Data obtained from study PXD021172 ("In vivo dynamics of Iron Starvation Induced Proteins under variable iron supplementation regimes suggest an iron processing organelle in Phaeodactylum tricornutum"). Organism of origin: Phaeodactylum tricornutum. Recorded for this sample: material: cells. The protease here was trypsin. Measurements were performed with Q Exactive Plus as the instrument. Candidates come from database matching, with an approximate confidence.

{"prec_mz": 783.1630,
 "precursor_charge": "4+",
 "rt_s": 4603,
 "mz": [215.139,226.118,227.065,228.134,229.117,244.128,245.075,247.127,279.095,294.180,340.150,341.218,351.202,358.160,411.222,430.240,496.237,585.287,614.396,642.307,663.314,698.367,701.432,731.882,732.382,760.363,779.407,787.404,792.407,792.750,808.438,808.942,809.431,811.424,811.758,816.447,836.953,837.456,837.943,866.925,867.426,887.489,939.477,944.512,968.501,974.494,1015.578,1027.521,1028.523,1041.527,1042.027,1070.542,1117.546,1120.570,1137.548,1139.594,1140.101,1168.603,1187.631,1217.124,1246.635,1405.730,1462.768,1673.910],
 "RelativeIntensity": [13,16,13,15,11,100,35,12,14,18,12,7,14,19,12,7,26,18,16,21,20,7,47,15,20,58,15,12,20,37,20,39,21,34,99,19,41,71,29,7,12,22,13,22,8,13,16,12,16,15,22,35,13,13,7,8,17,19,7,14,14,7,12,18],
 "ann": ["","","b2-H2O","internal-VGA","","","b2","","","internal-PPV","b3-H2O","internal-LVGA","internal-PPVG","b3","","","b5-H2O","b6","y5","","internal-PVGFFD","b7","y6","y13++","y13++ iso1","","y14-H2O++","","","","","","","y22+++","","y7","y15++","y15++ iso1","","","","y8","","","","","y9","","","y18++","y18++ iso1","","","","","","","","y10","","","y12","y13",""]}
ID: EDLVGAIPPVGFFDPLGFAD(cam)KADSPTLKR (good)
PTMs: carbamidomethylation on D20; Molecular formula: C144H221N35O43; Error: +1.5 ppm; Bonds covered: 14 of 28; Protein: Uncharacterized protein (PTTT1_LOCUS39300, A0A8J9SEX7); Position in protein: 2-30; Protein's organism: Phaeodactylum tricornutum; Observed mass: 3128.623 Da; Residues the ladder does not order: E1-D2, V4-A6, P8-G11, F12-D14, P15-L16, F18-A19, P25-R29